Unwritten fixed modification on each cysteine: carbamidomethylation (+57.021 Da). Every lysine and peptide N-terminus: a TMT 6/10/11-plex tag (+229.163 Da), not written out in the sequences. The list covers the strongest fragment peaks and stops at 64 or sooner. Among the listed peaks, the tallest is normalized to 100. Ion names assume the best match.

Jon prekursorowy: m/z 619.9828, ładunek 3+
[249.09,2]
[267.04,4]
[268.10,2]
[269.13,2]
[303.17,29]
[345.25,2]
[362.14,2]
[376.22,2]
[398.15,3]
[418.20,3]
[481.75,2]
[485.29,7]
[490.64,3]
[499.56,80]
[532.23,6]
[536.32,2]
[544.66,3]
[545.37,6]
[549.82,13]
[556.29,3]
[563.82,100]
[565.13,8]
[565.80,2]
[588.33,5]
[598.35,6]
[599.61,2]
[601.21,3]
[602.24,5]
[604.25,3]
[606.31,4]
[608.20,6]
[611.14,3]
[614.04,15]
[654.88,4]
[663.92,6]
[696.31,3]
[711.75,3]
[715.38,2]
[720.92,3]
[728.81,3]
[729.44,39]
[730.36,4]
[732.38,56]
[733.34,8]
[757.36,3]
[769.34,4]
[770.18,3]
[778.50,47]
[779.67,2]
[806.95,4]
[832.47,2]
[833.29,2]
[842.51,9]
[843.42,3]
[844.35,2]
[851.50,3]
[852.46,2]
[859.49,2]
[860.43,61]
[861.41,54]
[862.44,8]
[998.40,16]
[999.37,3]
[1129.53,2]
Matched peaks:
* 303.17 = y3 +GAR
* 418.20 = y4 +D
* 532.23 = y5 +N
* 732.38 = y7 +LS
* 998.40 = y9 +HE
* 1129.53 = y10 +M
* 757.36 = y14++
* 345.25 = b1 +D
* 545.37 = b3 +LS
* 729.44 = b5 +AL
* 860.43 = b6 +M
* 563.82 = b8++ +HE
* 663.92 = b10++ +LS
* 720.92 = b11++ +N
* 778.50 = b12++ +D
* 806.95 = b13++ +G
* 602.24 = y6-NH3
* 715.38 = y7-NH3
* 598.35 = b4-H2O
* 588.33 = a4
* 499.56 = b7++ or y9++
* 842.51 = b14++ or b6-H2O
* 614.04 = precursor-H2O+++
* 730.36 = b5 iso1
* 733.34 = y7 iso1
* 999.37 = y9 iso1
Suggested sequence: DLSALMHELSNDGAR (99%)
Elemental formula: C74[13C]4H129N22[15N]O27S
Monoisotopic mass: 1856.9254 Da
Precursor mass error: +0.7 ppm
Explained intensity: 74%
Cleavages seen: 9 of 14
Protein: BTB/POZ domain-containing protein 10 (BTBD10, Q9BSF8)
Protein positions: 268-282
Taxon: Homo sapiens

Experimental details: Sampled organism(s): Homo sapiens. Experimental condition: run type: fraction series; strain: Jurkat; material: cells; health: T-cell acute lymphoblastic leukemia cell line; time: 4 hours; tmt channels: vehicle (DMSO) x3, ALV1 1 µM, ALV2 1 µM; fraction: 3. The digesting enzyme was trypsin. Run on Orbitrap Fusion Lumos, fragmented with CID. Low-resolution MS/MS; allow 0.5 m/z on fragment masses.